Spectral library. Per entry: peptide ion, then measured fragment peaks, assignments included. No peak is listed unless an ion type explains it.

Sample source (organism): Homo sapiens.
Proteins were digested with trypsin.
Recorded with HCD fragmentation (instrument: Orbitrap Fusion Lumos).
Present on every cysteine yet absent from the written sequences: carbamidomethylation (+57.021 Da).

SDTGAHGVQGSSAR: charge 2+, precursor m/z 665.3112
BEGIN PEAKS
Peak: 159.077 / 4 = internal TG
Peak: 175.120 / 14 = y1
Peak: 195.089 / 3 = internal HG
Peak: 203.066 / 6 = b2
Peak: 343.127 / 7 = b4-18
Peak: 367.176 / 3 = internal TGAH
Peak: 420.222 / 4 = y4
Peak: 432.174 / 8 = b5
Peak: 449.730 / 60 = y9^2
Peak: 477.244 / 18 = y5
Peak: 485.250 / 6 = y10^2
Peak: 513.760 / 14 = y11^2
Peak: 541.239 / 13 = a6
Peak: 551.226 / 5 = b6-18
Peak: 555.277 / 5 = y12-18^2
Peak: 564.284 / 63 = y12^2
Peak: 569.235 / 15 = b6
Peak: 588.280 / 4 = y6-17
Peak: 598.263 / 3 = a7
Peak: 605.303 / 25 = y6
Peak: 621.795 / 5 = y13^2
Peak: 626.255 / 7 = b7
Peak: 656.310 / 20 = prec-18^2
Peak: 697.328 / 4 = a8
Peak: 704.372 / 19 = y7
Peak: 725.326 / 7 = b8
Peak: 761.394 / 100 = y8
Peak: 853.387 / 5 = b9
Peak: 898.453 / 43 = y9
Peak: 969.494 / 7 = y10
Peak: 997.442 / 4 = b11
Peak: 1026.509 / 7 = y11
END PEAKS
Match confidence: 0.99

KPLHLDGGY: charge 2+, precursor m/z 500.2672
BEGIN PEAKS
Peak: 136.076 / 91 = imm(Y)
Peak: 173.057 / 7 = internal DG
Peak: 182.082 / 100 = y1
Peak: 201.124 / 6 = internal LD-28
Peak: 211.145 / 4 = internal PL
Peak: 223.157 / 6 = internal LH-28
Peak: 226.156 / 11 = b2
Peak: 229.119 / 4 = internal LD
Peak: 230.078 / 13 = internal DGG
Peak: 239.104 / 38 = y2
Peak: 251.152 / 19 = internal LH
Peak: 296.126 / 10 = y3
Peak: 321.230 / 18 = b3-18
Peak: 339.241 / 15 = b3
Peak: 343.163 / 5 = internal LDGG
Peak: 344.196 / 7 = b6-17^2
Peak: 348.205 / 24 = internal PLH
Peak: 352.709 / 7 = b6^2
Peak: 364.236 / 4 = internal LHL
Peak: 366.179 / 11 = internal HLD
Peak: 372.707 / 6 = b7-17^2
Peak: 381.221 / 8 = b7^2
Peak: 393.143 / 4 = y4-18
Peak: 400.724 / 5 = b8-18^2
Peak: 401.217 / 7 = b8-17^2
Peak: 409.732 / 22 = b8^2
Peak: 411.151 / 5 = y4
Peak: 436.221 / 6 = y8^2
Peak: 458.290 / 8 = b4-18
Peak: 459.274 / 8 = b4-17
Peak: 461.290 / 12 = internal PLHL
Peak: 476.301 / 27 = b4
Peak: 479.264 / 4 = internal LHLD
Peak: 491.263 / 16 = prec-18^2
Peak: 491.758 / 13 = prec-17^2
Peak: 524.237 / 7 = y5
Peak: 561.390 / 5 = a5
Peak: 576.317 / 22 = internal PLHLD
Peak: 589.385 / 15 = b5
Peak: 633.338 / 14 = internal PLHLDG
Peak: 661.298 / 34 = y6
Peak: 686.404 / 5 = b6-18
Peak: 704.412 / 15 = b6
Peak: 761.436 / 11 = b7
Peak: 774.384 / 11 = y7
Peak: 800.445 / 11 = b8-18
Peak: 801.433 / 11 = b8-17
Peak: 818.456 / 53 = b8
Peak: 853.424 / 12 = y8-18
Peak: 871.435 / 62 = y8
END PEAKS
Match confidence: 0.99

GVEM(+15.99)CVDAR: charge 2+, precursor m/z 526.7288
BEGIN PEAKS
Peak: 129.103 / 100 = a2
Peak: 133.044 / 6 = imm(C(cam))
Peak: 157.098 / 36 = b2
Peak: 175.120 / 18 = y1
Peak: 201.124 / 43 = internal VE-28
Peak: 229.119 / 23 = internal VE
Peak: 246.157 / 73 = y2
Peak: 259.076 / 18 = internal EM(+15.99)-18
Peak: 277.087 / 11 = internal EM(+15.99)
Peak: 286.141 / 9 = b3
Peak: 310.647 / 4 = y5^2
Peak: 352.165 / 4 = y6-64^2
Peak: 361.185 / 48 = y3
Peak: 375.135 / 4 = internal CVD
Peak: 384.165 / 9 = y6^2
Peak: 433.178 / 4 = b4
Peak: 448.687 / 5 = y7^2
Peak: 460.254 / 24 = y4
Peak: 494.732 / 6 = prec-64^2
Peak: 603.260 / 3 = y5-17
Peak: 620.285 / 73 = y5
Peak: 703.323 / 23 = y6-64
Peak: 767.321 / 33 = y6
Peak: 832.366 / 39 = y7-64
Peak: 896.364 / 43 = y7
END PEAKS
Match confidence: 0.99

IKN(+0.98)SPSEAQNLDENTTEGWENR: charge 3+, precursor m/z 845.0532
BEGIN PEAKS
Peak: 159.092 / 4 = imm(W)
Peak: 175.119 / 11 = y1
Peak: 185.092 / 10 = internal SP
Peak: 198.088 / 4 = internal NT-18
Peak: 199.071 / 4 = internal SE-18
Peak: 200.103 / 8 = internal AQ
Peak: 200.140 / 11 = internal NL-28
Peak: 203.103 / 8 = internal TT
Peak: 216.099 / 7 = internal NT
Peak: 217.083 / 6 = internal SE
Peak: 228.135 / 12 = internal NL
Peak: 242.187 / 25 = b2
Peak: 243.111 / 3 = internal QN
Peak: 245.078 / 4 = internal DE
Peak: 272.123 / 4 = internal SPS
Peak: 289.163 / 25 = y2
Peak: 314.134 / 6 = internal PSE
Peak: 331.162 / 7 = y5^2
Peak: 357.215 / 8 = b3
Peak: 359.121 / 5 = internal DEN
Peak: 385.173 / 7 = internal PSEA
Peak: 414.712 / 5 = b8^2
Peak: 418.206 / 32 = y3
Peak: 444.247 / 17 = b4
Peak: 446.204 / 6 = y7^2
Peak: 478.744 / 4 = b9^2
Peak: 513.233 / 7 = internal PSEAQ
Peak: 527.252 / 4 = b10-17^2
Peak: 535.761 / 6 = b10^2
Peak: 592.303 / 7 = b11^2
Peak: 604.286 / 17 = y4
Peak: 649.818 / 8 = b12^2
Peak: 650.319 / 9 = b12^2 M+1
Peak: 661.308 / 100 = y5
Peak: 739.368 / 4 = b7-18
Peak: 757.375 / 17 = b7
Peak: 772.345 / 11 = y6-18
Peak: 790.352 / 71 = y6
Peak: 828.408 / 12 = b8
Peak: 839.381 / 5 = prec-17^3
Peak: 873.387 / 4 = y7-18
Peak: 891.400 / 90 = y7
Peak: 956.473 / 19 = b9
Peak: 992.447 / 49 = y8
Peak: 1052.508 / 4 = b10-18
Peak: 1070.514 / 28 = b10
Peak: 1088.480 / 10 = y9-18
Peak: 1106.490 / 37 = y9
Peak: 1183.597 / 12 = b11
Peak: 1217.521 / 14 = y10-18
Peak: 1218.514 / 17 = y10-17
Peak: 1235.531 / 25 = y10
Peak: 1298.625 / 10 = b12
Peak: 1332.548 / 6 = y11-18
Peak: 1333.535 / 17 = y11-17
Peak: 1350.560 / 44 = y11
Peak: 1427.659 / 8 = b13
Peak: 1446.624 / 4 = y12-17
Peak: 1463.656 / 6 = y12
Peak: 1541.712 / 5 = b14
Peak: 1577.689 / 5 = y13
END PEAKS
Match confidence: 0.98